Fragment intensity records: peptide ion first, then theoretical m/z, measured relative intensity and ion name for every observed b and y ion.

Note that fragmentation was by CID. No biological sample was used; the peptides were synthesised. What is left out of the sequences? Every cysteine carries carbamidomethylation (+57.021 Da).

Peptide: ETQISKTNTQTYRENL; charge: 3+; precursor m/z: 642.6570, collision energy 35
peak 231.0975 18 = b2
peak 246.1448 21 = y2
peak 266.1479 1 = y4^2
peak 344.1872 4 = b6^2
peak 347.6796 6 = y5^2
peak 359.1561 58 = b3
peak 375.1874 22 = y3
peak 398.2034 56 = y6^2
peak 451.7325 10 = b8^2
peak 462.2327 55 = y7^2
peak 472.2402 64 = b4
peak 502.2564 49 = b9^2
peak 512.7565 66 = y8^2
peak 531.2885 97 = y4
peak 559.2722 27 = b5
peak 566.2856 276 = b10^2
peak 569.7780 26 = y9^2
peak 616.8095 51 = b11^2
peak 620.3018 60 = y10^2
peak 684.3493 176 = y11^2
peak 687.3672 10 = b6
peak 694.3519 274 = y5
peak 698.3412 11 = b12^2
peak 727.8654 999 = y12^2
peak 776.3917 122 = b13^2
peak 784.4073 432 = y13^2
peak 788.4149 7 = b7
peak 795.3995 551 = y6
peak 840.9130 90 = b14^2
peak 848.4366 461 = y14^2
peak 898.9605 297 = y15^2
peak 902.4578 23 = b8
peak 923.4581 97 = y7
peak 1003.5055 19 = b9
peak 1024.5059 20 = y8
peak 1131.5641 7 = b10
peak 1138.5487 2 = y9
peak 1239.5964 1 = y10

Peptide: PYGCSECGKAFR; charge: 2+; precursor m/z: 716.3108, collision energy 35
peak 261.1234 86 = b2
peak 318.1448 90 = b3
peak 322.1874 100 = y2
peak 393.2245 269 = y3
peak 434.2107 16 = y7^2
peak 477.7267 2 = y8^2
peak 478.1755 124 = b4
peak 521.3195 58 = y4
peak 557.7421 85 = y9^2
peak 565.2075 27 = b5
peak 578.3409 217 = y5
peak 586.2528 999 = y10^2
peak 629.2550 3 = b11^2
peak 667.7844 879 = y11^2
peak 694.2501 98 = b6
peak 738.3716 396 = y6
peak 854.2808 43 = b7
peak 867.4141 177 = y7
peak 911.3022 16 = b8
peak 954.4462 473 = y8
peak 1039.3972 208 = b9
peak 1110.4343 48 = b10
peak 1114.4768 147 = y9
peak 1171.4983 616 = y10
peak 1257.5027 100 = b11
peak 1334.5616 62 = y11

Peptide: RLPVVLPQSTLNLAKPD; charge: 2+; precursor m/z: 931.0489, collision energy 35
peak 270.1924 12 = b2
peak 359.1925 78 = y3
peak 367.2452 5 = b3
peak 430.2296 23 = y4
peak 436.2478 4 = y8^2
peak 452.2924 13 = b8^2
peak 466.3136 86 = b4
peak 479.7638 2 = y9^2
peak 543.3137 14 = y5
peak 546.3322 19 = b10^2
peak 565.3820 241 = b5
peak 592.3195 5 = y11^2
peak 602.8743 37 = b11^2
peak 648.8615 5 = y12^2
peak 657.3566 24 = y6
peak 659.8957 173 = b12^2
peak 678.4661 999 = b6
peak 698.3958 22 = y13^2
peak 716.4377 518 = b13^2
peak 751.9563 599 = b14^2
peak 770.4407 22 = y7
peak 775.5189 47 = b7
peak 796.4564 15 = y15^2
peak 816.0038 133 = b15^2
peak 864.5302 184 = b16^2
peak 871.4883 23 = y8
peak 903.5775 171 = b8
peak 958.5204 14 = y9
peak 990.6095 63 = b9
peak 1086.5790 3 = y10
peak 1091.6571 75 = b10
peak 1183.6317 235 = y11
peak 1204.7412 187 = b11
peak 1296.7158 52 = y12
peak 1318.7842 162 = b12
peak 1395.7842 22 = y13
peak 1431.8682 296 = b13
peak 1502.9053 624 = b14
peak 1591.9054 21 = y15
peak 1631.0002 69 = b15
peak 1704.9895 5 = y16

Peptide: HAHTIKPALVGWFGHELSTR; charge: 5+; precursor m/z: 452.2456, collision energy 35
peak 173.5847 3 = b3^2
peak 175.1190 3 = y1
peak 187.4362 14 = b5^3
peak 209.1033 14 = b2
peak 224.1086 6 = b4^2
peak 238.6450 3 = y4^2
peak 248.1329 2 = y6^3
peak 262.4854 1 = b7^3
peak 267.1401 2 = y7^3
peak 276.1666 13 = y2
peak 280.6506 9 = b5^2
peak 286.1645 2 = b8^3
peak 303.1663 6 = y5^2
peak 316.1629 43 = y8^3
peak 323.8591 111 = b9^3
peak 346.1622 17 = b3
peak 356.8819 386 = b10^3
peak 363.1987 33 = y3
peak 371.6957 41 = y6^2
peak 375.8891 93 = b11^3
peak 378.1893 190 = y9^3
peak 393.2245 1 = b7^2
peak 397.1965 180 = y10^3
peak 400.2065 155 = y7^2
peak 428.7430 148 = b8^2
peak 430.2193 244 = y11^3
peak 437.9155 236 = b12^3
peak 467.9140 19 = y12^3
peak 473.7407 790 = y8^2
peak 476.2827 123 = y4
peak 485.2851 542 = b9^2
peak 505.9455 6 = b14^3
peak 523.9439 6 = y14^3
peak 534.8193 245 = b10^2
peak 551.6318 16 = b15^3
peak 560.2939 39 = b5
peak 563.3300 225 = b11^2
peak 566.6423 237 = y15^3
peak 566.7803 237 = y9^2
peak 595.2911 999 = y10^2
peak 604.3369 5 = y16^3
peak 605.3253 43 = y5
peak 632.3407 3 = b17^3
peak 638.0195 7 = y17^3
peak 644.8253 162 = y11^2
peak 656.3697 66 = b12^2
peak 661.3514 1 = b18^3
peak 688.3889 5 = b6
peak 701.3673 4 = y12^2
peak 707.3848 1 = y19^3
peak 729.9039 1 = b13^2
peak 742.3842 5 = y6
peak 758.4146 1 = b14^2
peak 785.4122 4 = y14^2
peak 785.4417 4 = b7
peak 799.4057 12 = y7
peak 946.4741 5 = y8